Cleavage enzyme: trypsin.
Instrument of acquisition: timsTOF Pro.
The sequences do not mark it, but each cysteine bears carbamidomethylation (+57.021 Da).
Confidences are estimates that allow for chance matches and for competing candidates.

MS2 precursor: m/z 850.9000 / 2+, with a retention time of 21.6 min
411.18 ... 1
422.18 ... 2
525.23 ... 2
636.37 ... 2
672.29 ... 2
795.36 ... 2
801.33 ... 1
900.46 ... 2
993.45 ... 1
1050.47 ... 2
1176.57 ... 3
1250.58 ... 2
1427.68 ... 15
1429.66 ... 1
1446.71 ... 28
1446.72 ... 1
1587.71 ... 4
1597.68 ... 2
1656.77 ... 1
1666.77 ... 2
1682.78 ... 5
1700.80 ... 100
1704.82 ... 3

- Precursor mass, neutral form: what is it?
  It comes to 1699.785 Da, via (m/z − 1.00728) × 2.

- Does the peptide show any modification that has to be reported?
  No, none.

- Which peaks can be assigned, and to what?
  900.46  y7
1176.57  y9
1427.68  y11
1587.71  y12
411.18  b3
525.23  b4
672.29  b5
801.33  b6
1700.80  precursor

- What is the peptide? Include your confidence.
  LCHNFESFNLTYR
Confidence: 99%
Not ruled out: -

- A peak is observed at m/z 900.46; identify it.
  At m/z 900.46: y7, corresponding to the last 7 residues (SFNLTYR), charge 1+.

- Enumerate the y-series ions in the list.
  y7, y9, y11 and y12.

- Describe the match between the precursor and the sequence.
  The calculated m/z is 850.8961, so the error is +4.6 ppm.